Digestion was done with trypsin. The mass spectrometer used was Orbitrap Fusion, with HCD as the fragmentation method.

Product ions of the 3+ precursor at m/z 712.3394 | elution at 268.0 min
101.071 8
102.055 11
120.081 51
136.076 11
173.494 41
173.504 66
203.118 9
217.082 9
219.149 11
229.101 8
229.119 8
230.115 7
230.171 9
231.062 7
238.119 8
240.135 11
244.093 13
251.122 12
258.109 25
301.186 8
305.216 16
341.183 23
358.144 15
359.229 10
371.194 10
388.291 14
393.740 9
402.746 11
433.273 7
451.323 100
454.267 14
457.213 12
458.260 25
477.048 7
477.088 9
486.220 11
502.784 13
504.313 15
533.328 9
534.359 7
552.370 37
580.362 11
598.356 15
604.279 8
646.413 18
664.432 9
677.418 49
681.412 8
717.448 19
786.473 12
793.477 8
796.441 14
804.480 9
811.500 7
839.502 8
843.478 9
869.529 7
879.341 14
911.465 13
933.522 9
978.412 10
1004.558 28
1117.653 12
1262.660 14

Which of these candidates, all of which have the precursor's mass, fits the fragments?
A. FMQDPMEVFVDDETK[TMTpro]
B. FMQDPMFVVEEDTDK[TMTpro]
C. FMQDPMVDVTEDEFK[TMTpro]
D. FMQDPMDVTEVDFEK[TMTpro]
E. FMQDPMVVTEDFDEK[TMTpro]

Select A (FMQDPMEVFVDDETK[TMTpro]).

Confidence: 99%
Annotation: 451.32 is y(1); 552.37 is y(2); 681.41 is y(3); 796.44 is y(4); 911.47 is y(5); 879.34 is b(7); 978.41 is b(8); 534.36 is y(2)-H2O; 251.12 is a(2); 358.14 is internal-PME; 457.21 is internal-PMEV; 604.28 is internal-PMEVF; 101.07 is imm Q; 102.06 is imm E; 120.08 is imm F; 305.22 is tag ion